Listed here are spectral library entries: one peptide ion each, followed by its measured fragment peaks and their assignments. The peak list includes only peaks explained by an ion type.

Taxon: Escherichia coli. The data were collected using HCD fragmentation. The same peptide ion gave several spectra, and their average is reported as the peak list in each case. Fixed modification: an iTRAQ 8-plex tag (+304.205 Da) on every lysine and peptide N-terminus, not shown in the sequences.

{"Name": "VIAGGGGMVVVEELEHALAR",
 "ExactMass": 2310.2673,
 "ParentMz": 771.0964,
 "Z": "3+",
 "mz_array": [1265.699, 1166.625, 1145.676, 1067.557, 1046.599, 947.533, 938.513, 816.491, 809.470, 696.383, 588.404, 567.341, 517.367, 430.281, 404.281, 305.211, 259.094, 229.118, 175.120, 110.072, 104.054, 102.056],
 "intensity_array": [36, 64, 17, 58, 54, 93, 33, 100, 31, 34, 25, 46, 32, 24, 72, 30, 29, 18, 34, 39, 79, 24],
 "ion": ["y11", "y10", "b10", "y9", "b9", "b8", "y8", "b7", "y7", "y6", "b3", "y5", "b2", "y4", "b1", "tag ion", "internal-EE", "internal-VE", "y1", "imm. H", "imm. M", "imm. E"]}
Confidence in the match: 99%

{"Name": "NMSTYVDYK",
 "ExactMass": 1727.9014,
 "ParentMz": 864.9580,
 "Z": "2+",
 "mz_array": [1115.535, 1000.506, 901.440, 883.428, 873.446, 828.479, 738.375, 729.409, 720.362, 637.327, 619.317, 614.381, 550.295, 522.300, 451.317, 419.254, 305.210, 136.076],
 "intensity_array": [49, 19, 30, 13, 12, 12, 24, 25, 18, 24, 11, 65, 35, 21, 52, 100, 28, 45],
 "ion": ["b7", "b6", "b5", "b5-H2O", "a5", "y4", "b4", "y3", "b4-H2O", "b3", "b3-H2O", "y2", "b2", "a2", "y1", "b1", "tag ion", "imm. Y"]}
Confidence in the match: 99%